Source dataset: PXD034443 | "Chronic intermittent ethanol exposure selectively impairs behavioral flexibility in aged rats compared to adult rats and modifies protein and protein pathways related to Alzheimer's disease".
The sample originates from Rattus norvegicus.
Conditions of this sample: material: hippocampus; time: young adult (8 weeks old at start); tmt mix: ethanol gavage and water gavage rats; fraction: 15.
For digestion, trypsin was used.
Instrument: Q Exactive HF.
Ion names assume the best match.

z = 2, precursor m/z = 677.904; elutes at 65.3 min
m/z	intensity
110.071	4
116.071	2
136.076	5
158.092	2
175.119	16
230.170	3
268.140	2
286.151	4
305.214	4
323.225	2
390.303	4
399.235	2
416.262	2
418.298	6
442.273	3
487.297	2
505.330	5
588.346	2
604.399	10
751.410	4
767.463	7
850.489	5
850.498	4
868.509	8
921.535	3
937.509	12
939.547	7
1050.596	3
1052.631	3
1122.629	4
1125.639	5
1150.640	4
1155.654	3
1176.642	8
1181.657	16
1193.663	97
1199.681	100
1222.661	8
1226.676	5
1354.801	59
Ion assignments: 175.119 y(1) +R, 416.262 y(3) +LQ, 487.297 y(4) +A, 588.346 y(5) +T, 751.410 y(6) +Y, 937.509 y(8) +SV, 418.298 b(1) +(tmtpro)-L, 505.330 b(2) +S, 604.399 b(3) +V, 767.463 b(4) +Y, 868.509 b(5) +T, 939.547 b(6) +A, 1052.631 b(7) +L, 158.092 y(1)-NH3, 286.151 y(2)-NH3, 399.235 y(3)-NH3, 850.498 b(5)-H2O, 921.535 b(6)-H2O, 390.303 a(1), 1354.801 prec, 136.076 Imm-Y, 305.214 whole tag
Top hit: (tmtpro)-LSVYTALQR, 99%
Explained intensity: 38%
Bonds covered: 8 of 8
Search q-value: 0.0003
Observed mass: 1353.793 Da